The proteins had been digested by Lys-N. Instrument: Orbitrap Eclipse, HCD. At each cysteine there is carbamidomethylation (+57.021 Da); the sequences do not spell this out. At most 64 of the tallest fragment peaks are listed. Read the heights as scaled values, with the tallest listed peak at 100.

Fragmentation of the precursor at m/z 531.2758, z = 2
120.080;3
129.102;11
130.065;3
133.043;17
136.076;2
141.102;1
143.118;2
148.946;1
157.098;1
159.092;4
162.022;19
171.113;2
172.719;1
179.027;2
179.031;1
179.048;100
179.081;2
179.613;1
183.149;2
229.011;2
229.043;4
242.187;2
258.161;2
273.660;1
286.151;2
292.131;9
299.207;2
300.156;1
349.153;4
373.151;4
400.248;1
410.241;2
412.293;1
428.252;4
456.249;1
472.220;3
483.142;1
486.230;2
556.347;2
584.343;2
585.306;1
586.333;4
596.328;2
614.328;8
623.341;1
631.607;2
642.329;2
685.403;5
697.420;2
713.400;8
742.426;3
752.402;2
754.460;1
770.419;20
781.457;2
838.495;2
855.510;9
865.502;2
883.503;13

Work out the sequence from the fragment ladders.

The precursor ion (m/z 531.2758, charge 2+) has a neutral mass of 1060.537 Da.

The y series is read from the C-terminus and starts from water plus a proton (19.018):
y1 179.048: +160.030 = C(+57.02)
y2 292.131: +113.083 = L/I
y3 349.153: +57.022 = G
Whole peptide (MH+) minus the last y ion: 712.39 = a stretch that the mass alone does not identify

b series (read from the N-terminus; start 1.007, a proton):
b2 242.187: +241.180 = a gap that fits K + L/I (order open)
b3 299.207: +57.020 = G
b4 428.252: +129.045 = E
b5 614.328: +186.076 = W
b6 713.400: +99.072 = V
b7 770.419: +57.019 = G
b8 883.503: +113.084 = L/I
Last b ion to MH+ minus water: 160.03 = C(+57.02)

So far the sequence reads [241.180]GEWVGLC, with masses in place of the unread parts. L stands for leucine or isoleucine, which have the same mass.

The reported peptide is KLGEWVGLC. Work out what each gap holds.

241.180: KL, 241.179 by calculation
Whole peptide: calculated 1060.538 Da, measured 1060.537.

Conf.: 0.99
Peak labels: 179.048 (y1), 292.131 (y2), 349.153 (y3), 242.187 (b2), 299.207 (b3), 428.252 (b4), 614.328 (b5), 713.400 (b6), 770.419 (b7), 883.503 (b8), 410.241 (b4-H2O), 752.402 (b7-H2O), 586.333 (a5), 685.403 (a6), 742.426 (a7), 855.510 (a8), 129.102 (internal VG-CO), 143.118 (internal LG-CO), 157.098 (internal VG), 171.113 (internal LG), 300.156 (internal LGE), 373.151 (internal GEW), 472.220 (internal GEWV), 133.043 (immonium C(cam)), 159.092 (immonium W)